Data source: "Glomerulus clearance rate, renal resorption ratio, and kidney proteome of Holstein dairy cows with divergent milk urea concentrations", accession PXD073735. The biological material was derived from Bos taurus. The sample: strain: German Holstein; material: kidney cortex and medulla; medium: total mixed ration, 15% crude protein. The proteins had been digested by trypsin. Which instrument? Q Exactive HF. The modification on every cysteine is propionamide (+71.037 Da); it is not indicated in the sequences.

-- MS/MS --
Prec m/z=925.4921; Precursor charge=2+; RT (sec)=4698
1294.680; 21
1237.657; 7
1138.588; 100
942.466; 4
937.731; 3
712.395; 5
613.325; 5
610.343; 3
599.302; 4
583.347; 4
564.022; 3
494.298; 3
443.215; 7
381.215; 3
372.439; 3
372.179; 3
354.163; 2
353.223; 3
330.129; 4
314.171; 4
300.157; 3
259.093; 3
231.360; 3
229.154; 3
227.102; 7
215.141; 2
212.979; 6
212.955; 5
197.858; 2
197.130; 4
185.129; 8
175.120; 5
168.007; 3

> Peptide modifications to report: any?
Negative.

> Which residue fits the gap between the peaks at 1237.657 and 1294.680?
The residue mass of glycine (G) is 57.021, which matches the gap of 57.023.

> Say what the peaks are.
175.120 (y(1) +R), 942.466 (y(8)), 1138.588 (y(10) +PV), 1237.657 (y(11) +V), 1294.680 (y(12) +G), 185.129 (b(2) +LA), 314.171 (b(3) +E), 443.215 (b(4) +E), 613.325 (b(6) +LG), 712.395 (b(7) +V), 197.130 (int VP), 259.093 (int EE), 300.157 (int ELG), 330.129 (int AEE), 372.179 (int EEL)

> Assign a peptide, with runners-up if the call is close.
LAEELGVPVYLYGEAAR
Match confidence: near certain

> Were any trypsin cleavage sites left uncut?
No.

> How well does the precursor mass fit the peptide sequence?
The mass error is +4.0 ppm, as the calculated m/z is 925.4884.